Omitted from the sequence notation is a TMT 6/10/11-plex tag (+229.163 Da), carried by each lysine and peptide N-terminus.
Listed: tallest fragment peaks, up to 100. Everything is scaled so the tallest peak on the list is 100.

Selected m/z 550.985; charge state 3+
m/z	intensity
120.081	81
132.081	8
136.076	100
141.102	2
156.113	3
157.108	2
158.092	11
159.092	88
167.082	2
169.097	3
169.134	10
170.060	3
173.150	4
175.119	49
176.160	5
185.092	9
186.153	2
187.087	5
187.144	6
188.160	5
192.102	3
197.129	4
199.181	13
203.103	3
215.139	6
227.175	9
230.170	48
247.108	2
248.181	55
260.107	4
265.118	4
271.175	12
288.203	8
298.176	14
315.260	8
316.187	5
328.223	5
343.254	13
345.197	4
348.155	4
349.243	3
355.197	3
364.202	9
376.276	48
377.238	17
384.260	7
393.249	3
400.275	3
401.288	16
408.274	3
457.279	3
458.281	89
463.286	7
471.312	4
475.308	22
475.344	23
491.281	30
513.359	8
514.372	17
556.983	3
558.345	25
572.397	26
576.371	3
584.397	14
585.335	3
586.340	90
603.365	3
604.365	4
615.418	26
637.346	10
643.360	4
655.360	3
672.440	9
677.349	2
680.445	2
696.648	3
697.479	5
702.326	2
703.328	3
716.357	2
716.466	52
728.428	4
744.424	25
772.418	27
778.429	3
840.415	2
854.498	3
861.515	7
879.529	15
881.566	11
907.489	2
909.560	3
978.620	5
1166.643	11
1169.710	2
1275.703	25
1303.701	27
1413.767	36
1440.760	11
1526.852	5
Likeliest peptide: LDQWYTTILLR (99%)
Matched intensity: 56%
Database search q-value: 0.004
Stretches of unproven order: none
Peaks accounted for:
136.076	immonium Y
157.108	y1-H2O
158.092	y1-NH3
159.092	immonium W
175.119	y1
185.092	TT-H2O internal
187.144	TI-CO internal
197.129	TI-H2O internal
199.181	IL-CO internal
203.103	TT internal
215.139	TI internal
227.175	IL internal
230.170	whole tag
247.108	YT-H2O internal
265.118	YT internal
271.175	y2-NH3
288.203	y2
298.176	TTI-H2O internal
315.260	a1
316.187	TTI internal
328.223	TIL internal
343.254	b1
384.260	y3-NH3
401.288	y3
458.281	b2
514.372	y4
558.345	a3
586.340	b3
615.418	y5
716.466	y6
744.424	a4
772.418	b4
861.515	y7-H2O
879.529	y7

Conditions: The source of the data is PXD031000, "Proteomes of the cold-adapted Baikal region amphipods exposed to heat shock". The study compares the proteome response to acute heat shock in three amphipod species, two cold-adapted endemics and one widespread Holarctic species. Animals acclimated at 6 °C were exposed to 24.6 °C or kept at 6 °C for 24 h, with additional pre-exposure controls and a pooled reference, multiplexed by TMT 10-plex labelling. Whole animals (pooled for small species); reduction with TCEP, alkylation with IAA, trypsin digestion and TMT 10-plex labelling on SP3 beads; nano-UPLC C18 150-min gradient, chip-based ESI, Q Exactive HCD. The peptides come from proteins digested with trypsin. MS instrument: Q Exactive. Fragment m/z values are singly charged equivalents where a charge could be assigned, and as recorded otherwise.